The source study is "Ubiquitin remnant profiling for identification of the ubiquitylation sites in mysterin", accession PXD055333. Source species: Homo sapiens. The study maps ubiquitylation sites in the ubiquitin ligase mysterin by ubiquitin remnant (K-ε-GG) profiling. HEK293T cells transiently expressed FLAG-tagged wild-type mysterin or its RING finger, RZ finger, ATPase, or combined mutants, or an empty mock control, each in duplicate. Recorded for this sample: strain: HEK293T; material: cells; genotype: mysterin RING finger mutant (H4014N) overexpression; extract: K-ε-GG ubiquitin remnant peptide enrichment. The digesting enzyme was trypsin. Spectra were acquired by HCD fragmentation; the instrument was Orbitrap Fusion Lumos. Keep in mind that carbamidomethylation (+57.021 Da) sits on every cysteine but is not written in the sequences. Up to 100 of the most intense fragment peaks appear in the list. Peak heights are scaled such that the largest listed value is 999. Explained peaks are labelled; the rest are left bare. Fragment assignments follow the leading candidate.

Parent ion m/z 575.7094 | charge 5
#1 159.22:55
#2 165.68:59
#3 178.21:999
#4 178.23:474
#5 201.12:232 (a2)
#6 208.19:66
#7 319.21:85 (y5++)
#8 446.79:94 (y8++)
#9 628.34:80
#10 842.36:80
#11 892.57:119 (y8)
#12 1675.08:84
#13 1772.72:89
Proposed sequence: DLEQLAK(+114.04)M(+15.99)LGHSADETIGVVHLVLR
Confidence in the match: 0.60
Next best: none close